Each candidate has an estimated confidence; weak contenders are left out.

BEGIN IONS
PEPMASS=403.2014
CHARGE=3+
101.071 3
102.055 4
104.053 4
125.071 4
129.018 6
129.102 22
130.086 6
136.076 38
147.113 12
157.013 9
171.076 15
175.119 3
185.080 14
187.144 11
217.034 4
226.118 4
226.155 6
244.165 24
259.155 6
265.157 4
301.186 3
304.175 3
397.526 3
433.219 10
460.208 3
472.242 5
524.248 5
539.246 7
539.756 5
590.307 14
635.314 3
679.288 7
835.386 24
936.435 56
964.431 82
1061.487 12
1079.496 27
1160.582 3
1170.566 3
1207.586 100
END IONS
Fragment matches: y1 +K (147.113); y2 +P (244.165); y4 2+ +RE (265.157); b2 +RF (304.175); b3 +E (433.219); b5 +MD (679.288); b6 +R (835.386); b7 +E (964.431); b8 +P (1061.487); y1-H2O (129.102); y1-NH3 (130.086); y2-H2O (226.155); a7 (936.435); prec-NH3 3+ (397.526); prec (1207.586); imm. E (102.055); imm. M (104.053)
First choice: RFEMDREPK
How sure: 0.99
Modifications: none | Molecular formula: C51H82N16O16S | Error: +0.7 ppm | Bond coverage: 6 of 8 | Species: Homo sapiens | Measured neutral mass: 1206.582 Da | Order not fixed by the main ion series: R1-F2, M4-D5

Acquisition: Sample organism: Homo sapiens. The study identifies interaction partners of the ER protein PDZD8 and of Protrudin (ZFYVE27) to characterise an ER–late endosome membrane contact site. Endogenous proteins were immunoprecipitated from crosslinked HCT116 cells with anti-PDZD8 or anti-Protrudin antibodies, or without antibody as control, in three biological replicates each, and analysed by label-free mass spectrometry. Sample conditions: strain: HCT116; material: cells; treatment: DSP crosslinking; extract: immunoprecipitation, on-bead tryptic digest. The digesting enzyme was trypsin. MS/MS acquired on Q Exactive Plus. Fragments with a clear isotope pattern were recalculated as singly charged ions.